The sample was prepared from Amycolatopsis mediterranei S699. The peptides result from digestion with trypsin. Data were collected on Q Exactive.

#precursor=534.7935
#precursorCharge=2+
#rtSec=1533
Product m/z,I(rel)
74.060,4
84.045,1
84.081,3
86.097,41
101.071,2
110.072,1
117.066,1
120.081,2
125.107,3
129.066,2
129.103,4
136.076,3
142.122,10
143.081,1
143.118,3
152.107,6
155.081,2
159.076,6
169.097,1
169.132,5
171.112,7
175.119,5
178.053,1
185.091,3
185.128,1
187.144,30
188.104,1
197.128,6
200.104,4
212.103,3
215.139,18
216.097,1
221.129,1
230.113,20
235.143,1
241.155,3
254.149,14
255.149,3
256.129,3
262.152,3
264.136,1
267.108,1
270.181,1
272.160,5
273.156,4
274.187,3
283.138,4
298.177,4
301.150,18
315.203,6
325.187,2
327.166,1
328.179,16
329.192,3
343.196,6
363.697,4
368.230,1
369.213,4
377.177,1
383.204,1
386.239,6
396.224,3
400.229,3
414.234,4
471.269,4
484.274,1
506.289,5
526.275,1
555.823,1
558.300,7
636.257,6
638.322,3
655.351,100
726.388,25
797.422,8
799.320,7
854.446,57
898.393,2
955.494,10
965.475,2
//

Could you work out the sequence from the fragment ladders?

The precursor sits at m/z 534.7935 with charge 2+, so the neutral mass is 1067.572 Da.

Stepping through the y ions from the C-terminus, beginning from water plus a proton (19.018):
y1 175.119: +156.101 = R
y3 329.192: +154.073 = a gap consistent with G + P
y4 400.229: +71.037 = A
y5 471.269: +71.040 = A
y6 558.300: +87.031 = S
y7 655.351: +97.051 = P
y8 726.388: +71.037 = A
y? 854.446: +128.058 = a gap consistent with Q, or A + G
y? 955.494: +101.048 = T
Subtracting the last y ion from MH+: 113.09 = L/I

From the N-terminus, the b series, with one proton (1.007) as its origin:
b2 215.139: +214.132 = a gap consistent with L/I + T
b3 272.160: +57.021 = G
b4 343.196: +71.036 = A
b5 414.234: +71.038 = A

These steps get as far as LTGAAPSAA[gap 154.073]R, leaving the gaps open. Leu and Ile weigh the same, so both are written L.

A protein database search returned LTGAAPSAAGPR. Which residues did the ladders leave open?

154.073 = GP (calculated 154.074)
Calculated mass 1067.572 Da; observed 1067.572 Da.

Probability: 99%
What each peak is:
ion	m/z
Imm-T	74.060
Imm-L/I	86.097
int. GA-CO	101.071
int. GA	129.066
int. AA	143.081
int. GP	155.081
int. TG	159.076
int. AP	169.097
y1	175.119
int. PS	185.091
a2	187.144
b2-H2O	197.128
int. GAA	200.104
int. TGA-H2O	212.103
b2	215.139
int. TGA	230.113
b3-H2O	254.149
int. APS	256.129
b3	272.160
int. TGAA	301.150
a4	315.203
b4-H2O	325.187
int. AAPS	327.166
y7²⁺	328.179
y3	329.192
b4	343.196
y8²⁺	363.697
y4-NH3	383.204
a5	386.239
b5-H2O	396.224
y4	400.229
b5	414.234
y5	471.269
parent-NH3²⁺	526.275
y6	558.300
y7-NH3	638.322
y7	655.351
y8	726.388
y10	854.446
y11	955.494
Another precursor seems to contribute: VAVYSGDDSR/2 at m/z 534.75, with b2 171.112, y2 262.152, b3 270.181, y3 377.177, y6 636.257, y7 799.320, y8 898.393